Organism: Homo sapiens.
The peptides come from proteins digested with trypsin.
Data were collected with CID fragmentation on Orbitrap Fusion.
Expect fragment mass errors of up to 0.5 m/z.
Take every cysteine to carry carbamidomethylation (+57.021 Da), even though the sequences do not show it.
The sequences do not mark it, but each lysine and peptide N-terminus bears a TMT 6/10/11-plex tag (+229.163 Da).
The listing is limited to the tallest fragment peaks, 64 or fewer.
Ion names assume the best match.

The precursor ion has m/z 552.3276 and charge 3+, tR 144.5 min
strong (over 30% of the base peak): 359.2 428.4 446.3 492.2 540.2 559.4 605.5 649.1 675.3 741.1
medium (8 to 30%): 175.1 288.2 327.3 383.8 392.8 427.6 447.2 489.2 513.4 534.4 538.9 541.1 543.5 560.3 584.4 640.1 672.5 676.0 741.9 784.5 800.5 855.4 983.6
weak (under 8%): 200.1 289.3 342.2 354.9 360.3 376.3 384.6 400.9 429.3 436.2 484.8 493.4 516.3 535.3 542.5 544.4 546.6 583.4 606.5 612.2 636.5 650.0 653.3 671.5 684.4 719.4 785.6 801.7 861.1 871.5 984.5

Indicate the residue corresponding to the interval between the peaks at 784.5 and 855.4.
The interval measures 70.9 and matches alanine (A), residue mass 71.0.

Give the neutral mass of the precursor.
1653.961 Da, from (m/z − 1.00728) × 3.

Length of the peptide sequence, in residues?
It has 14 residues.

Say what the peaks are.
y1+ +R (175.1) | y2+ +L (288.2) | y3+ +A (359.2) | y4+ +S (446.3) | y5+ +I (559.4) | y6+ +L (672.5) | y7+ +Q (800.5) | y7++ (400.9) | y8+ +A (871.5) | y12++ (636.5) | b3+ +GPE (513.4) | b4+ +A (584.4) | b5+ +S (671.5) | b6+ +L (784.5) | b7+ +A (855.4) | b7++ (428.4) | b8+ +Q (983.6) | b8++ (492.2) | b10++ +LI (605.5) | b11++ +S (649.1) | b12++ +A (684.4) | b13++ +L (741.1) | b5-H2O+ (653.3) | b11-H2O++ (640.1) | b12-H2O++ (675.3) | y3+ M+1 (360.3) | y4+ M+1 (447.2) | y5+ M+1 (560.3) | b6+ M+1 (785.6) | y7+ M+1 (801.7)

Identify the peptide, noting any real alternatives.
GPEASLAQLISALR 99%

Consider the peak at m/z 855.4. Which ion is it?
You are looking at b7+ at m/z 855.4, which corresponds to the first 7 residues (GPEASLA), charge 1+.

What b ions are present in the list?
b3, b4, b5, b6, b7, b8, b10, b11, b12 and b13.

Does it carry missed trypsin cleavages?
Zero.